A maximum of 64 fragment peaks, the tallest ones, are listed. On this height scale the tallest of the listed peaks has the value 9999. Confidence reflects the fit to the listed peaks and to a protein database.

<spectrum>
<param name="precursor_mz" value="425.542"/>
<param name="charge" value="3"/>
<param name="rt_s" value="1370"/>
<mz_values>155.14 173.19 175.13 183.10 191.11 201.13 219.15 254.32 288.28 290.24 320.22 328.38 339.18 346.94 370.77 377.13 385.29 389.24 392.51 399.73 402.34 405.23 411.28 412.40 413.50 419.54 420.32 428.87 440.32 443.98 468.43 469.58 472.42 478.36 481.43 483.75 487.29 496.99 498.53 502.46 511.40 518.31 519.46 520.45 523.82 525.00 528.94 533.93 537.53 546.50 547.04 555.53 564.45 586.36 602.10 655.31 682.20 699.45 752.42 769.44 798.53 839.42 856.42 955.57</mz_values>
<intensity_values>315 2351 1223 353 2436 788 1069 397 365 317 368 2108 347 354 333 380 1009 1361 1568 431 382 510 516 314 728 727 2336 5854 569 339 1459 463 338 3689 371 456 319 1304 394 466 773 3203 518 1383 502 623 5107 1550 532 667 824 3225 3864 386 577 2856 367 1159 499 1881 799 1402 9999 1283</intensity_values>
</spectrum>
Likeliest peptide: FATVSNHEVDR - secure, 99%
Monoisotopic mass: 1273.6051 Da
Matched intensity: 65%
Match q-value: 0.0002
Precursor neutral mass: 1273.604 Da
Order taken from the database: none
Fragment annotation:
- y(7), 856.42
- y(7)(2+), 428.87
- y(9)(2+), 528.94
- y(10)(2+), 564.45
- y(8)(2+), 478.36
- y(10)-18(2+), 555.53
- y(4), 518.31
- y(5), 655.31
- a(2), 191.11
- y(5)(2+), 328.38
- y(6), 769.44
- y(7)-17, 839.42
- y(3), 389.24
- y(8), 955.57
- y(1), 175.13
- b(2), 219.15
- y(6)(2+), 385.29
- b(2)-18, 201.13
- y(4) M+1, 519.46
- b(3), 320.22
- b(8)(2+), 443.98
- y(2), 290.24

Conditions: Conditions of this sample: run type: fraction series; organism: Candidatus Nanohaloarchaeum antarcticus with Halorubrum lacusprofundi (enrichment co-culture); material: cells (whole cell protein extract); extract: SDS-PAGE gel slice, in-gel trypsin digest; fraction: gel slice 52-95 kDa. Proteins were subjected to digestion with trypsin. The instrument used was Orbitrap Fusion Lumos. Expect fragment mass errors of up to 0.5 m/z.